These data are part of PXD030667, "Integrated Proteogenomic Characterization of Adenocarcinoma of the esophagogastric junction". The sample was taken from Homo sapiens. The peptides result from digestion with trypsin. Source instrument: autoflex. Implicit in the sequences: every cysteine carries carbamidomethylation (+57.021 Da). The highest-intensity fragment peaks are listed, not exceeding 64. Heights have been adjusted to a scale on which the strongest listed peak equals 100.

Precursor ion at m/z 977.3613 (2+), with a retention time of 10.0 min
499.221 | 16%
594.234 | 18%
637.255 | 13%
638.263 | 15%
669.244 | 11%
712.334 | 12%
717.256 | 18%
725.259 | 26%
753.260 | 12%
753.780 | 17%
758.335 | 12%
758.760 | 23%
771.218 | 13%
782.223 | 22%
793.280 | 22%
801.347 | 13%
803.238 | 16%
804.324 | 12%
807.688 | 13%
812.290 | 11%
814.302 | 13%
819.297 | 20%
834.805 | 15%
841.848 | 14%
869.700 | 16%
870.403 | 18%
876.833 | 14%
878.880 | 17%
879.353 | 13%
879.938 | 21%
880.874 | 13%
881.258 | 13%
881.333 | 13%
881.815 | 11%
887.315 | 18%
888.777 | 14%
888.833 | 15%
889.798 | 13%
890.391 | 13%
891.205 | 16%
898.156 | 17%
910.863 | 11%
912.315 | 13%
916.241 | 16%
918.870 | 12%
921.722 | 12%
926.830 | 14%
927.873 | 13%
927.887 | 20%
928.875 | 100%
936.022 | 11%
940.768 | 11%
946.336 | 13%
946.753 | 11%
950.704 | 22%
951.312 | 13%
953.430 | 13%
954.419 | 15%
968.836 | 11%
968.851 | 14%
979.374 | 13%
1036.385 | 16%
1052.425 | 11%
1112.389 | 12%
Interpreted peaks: nothing assigned
Candidate peptides: no reliable match